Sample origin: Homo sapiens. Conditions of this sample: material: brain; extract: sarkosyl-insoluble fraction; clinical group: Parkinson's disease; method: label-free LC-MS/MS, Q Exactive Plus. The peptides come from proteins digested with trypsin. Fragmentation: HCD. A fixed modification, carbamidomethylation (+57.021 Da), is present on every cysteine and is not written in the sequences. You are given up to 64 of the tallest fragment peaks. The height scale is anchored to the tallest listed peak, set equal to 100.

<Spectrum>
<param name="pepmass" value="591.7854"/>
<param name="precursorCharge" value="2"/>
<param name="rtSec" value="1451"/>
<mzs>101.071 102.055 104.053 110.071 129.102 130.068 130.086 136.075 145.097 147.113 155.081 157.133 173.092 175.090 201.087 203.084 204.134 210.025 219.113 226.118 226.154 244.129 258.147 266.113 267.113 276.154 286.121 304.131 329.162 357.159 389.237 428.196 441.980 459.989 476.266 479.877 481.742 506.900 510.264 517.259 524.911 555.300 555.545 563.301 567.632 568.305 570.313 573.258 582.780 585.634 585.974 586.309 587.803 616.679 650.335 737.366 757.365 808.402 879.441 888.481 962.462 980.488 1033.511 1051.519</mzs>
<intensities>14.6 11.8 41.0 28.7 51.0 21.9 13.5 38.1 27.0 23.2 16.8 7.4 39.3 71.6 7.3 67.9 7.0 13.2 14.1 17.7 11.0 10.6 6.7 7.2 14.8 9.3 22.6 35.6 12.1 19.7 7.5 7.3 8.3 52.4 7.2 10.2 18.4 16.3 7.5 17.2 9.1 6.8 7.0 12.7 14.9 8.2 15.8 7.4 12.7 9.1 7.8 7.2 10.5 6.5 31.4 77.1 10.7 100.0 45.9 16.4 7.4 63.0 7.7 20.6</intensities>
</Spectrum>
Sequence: MATAASSSSLEK
Reliability: 99%
Mods: none | Calculated monoisotopic mass: 1181.5598 Da | Matched intensity: 68% | Cleavage: one end was not made by the enzyme | Order taken from the database: none
Ion assignments: y1 (147.11), y2 (276.15), y3 (389.24), y4 (476.27), y5 (563.30), y6 (650.34), y7 (737.37), y8 (808.40), y9 (879.44), y10 (980.49), y11 (1051.52), b2 (203.08), b3 (304.13), y1-H2O (129.10), y1-NH3 (130.09), y2-H2O (258.15), y10-H2O^2 (481.74), y11-H2O (1033.51), y11-H2O^2 (517.26), b3-H2O (286.12), b4-H2O (357.16), b5-H2O (428.20), a2 (175.09), p-H2O^2 (582.78), internal AT-CO (145.10), internal AT-H2O (155.08), internal AT (173.09), internal ATA-H2O (226.12), internal ATA (244.13), imm(E) (102.06), imm(M) (104.05)